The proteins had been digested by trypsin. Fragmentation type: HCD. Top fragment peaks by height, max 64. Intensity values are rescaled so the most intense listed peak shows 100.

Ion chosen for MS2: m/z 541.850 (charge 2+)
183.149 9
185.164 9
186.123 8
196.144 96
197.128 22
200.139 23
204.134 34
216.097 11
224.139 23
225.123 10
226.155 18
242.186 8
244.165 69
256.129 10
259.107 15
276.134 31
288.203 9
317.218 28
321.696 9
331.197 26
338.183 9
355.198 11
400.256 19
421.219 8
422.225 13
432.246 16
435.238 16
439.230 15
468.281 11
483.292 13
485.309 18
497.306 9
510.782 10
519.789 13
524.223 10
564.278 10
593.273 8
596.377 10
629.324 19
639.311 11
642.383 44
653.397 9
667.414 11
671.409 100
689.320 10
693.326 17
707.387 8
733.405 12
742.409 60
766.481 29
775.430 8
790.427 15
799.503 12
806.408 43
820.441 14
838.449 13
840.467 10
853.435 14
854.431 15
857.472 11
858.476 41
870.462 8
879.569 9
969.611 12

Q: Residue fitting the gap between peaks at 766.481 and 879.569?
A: A difference of 113.088 is observed; it matches leucine or isoleucine (L/I), residue mass 113.084.

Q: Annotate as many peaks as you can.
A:
186.12 → y(2)-H2O
204.13 → y(2)
244.17 → y(5)++
256.13 → int. PSA
317.22 → y(3)
355.20 → int. PSAV
400.26 → y(8)++
468.28 → int. PSAVL
485.31 → y(10)++
596.38 → b(6)
653.40 → y(7)-H2O
667.41 → b(7)
671.41 → y(7)
766.48 → b(8)
799.50 → y(8)
879.57 → b(9)
969.61 → y(10)

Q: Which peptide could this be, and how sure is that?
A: {"IGIKPSAVLGK": "confident"}

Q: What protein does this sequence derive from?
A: Carboxyl-terminal protease (ctpA-1, Q8KD83), residues 132 to 142.